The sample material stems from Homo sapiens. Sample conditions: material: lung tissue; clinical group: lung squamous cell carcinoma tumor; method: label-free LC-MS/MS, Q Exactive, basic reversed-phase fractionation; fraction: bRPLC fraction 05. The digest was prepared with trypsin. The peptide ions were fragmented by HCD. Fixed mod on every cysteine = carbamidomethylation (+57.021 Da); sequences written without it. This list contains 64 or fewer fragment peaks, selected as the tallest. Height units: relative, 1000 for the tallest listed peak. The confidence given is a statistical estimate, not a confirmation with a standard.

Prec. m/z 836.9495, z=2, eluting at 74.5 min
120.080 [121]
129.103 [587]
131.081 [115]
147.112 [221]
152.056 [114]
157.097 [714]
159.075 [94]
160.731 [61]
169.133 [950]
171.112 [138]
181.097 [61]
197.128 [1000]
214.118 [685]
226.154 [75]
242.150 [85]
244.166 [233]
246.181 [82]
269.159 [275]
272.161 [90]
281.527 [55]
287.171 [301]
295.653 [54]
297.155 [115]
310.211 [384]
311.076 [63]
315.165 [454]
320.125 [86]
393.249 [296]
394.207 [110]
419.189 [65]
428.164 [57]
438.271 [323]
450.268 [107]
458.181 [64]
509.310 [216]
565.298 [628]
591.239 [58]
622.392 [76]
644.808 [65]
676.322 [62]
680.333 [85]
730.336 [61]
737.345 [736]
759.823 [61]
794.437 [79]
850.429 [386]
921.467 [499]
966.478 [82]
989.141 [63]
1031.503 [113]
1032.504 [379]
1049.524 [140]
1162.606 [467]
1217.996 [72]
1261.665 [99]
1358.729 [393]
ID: (carb)-LGTPVLQALGDGDFVK (99%)
Elemental formula: C75H121N19O24
Mass error: +0.8 ppm
Matched intensity: 84%
Source protein: Phosphoenolpyruvate carboxykinase [GTP], mitochondrial (PCK2, Q16822)
Observed mass: 1671.884 Da
Explained peaks: immonium F 120.080, a1 129.103, internal-GT-28 131.081, y1 147.112, b1 157.097, internal-GT 159.075, internal-PV-28 169.133, internal-LG 171.112, internal-PV 197.128, b2 214.118, internal-LQ 242.150, y2 246.181, a3 287.171, b3-18 297.155, internal-PVL 310.211, b3 315.165, internal-GDF 320.125, y3 393.249, b4-18 394.207, internal-GDFV 419.189, internal-PVLQ 438.271, internal-PVLQA 509.310, y5 565.298, internal-PVLQAL 622.392, y7 737.345, y8 850.429, y9 921.467, y10-17 1032.504, y10 1049.524, y11 1162.606, y12 1261.665, y13 1358.729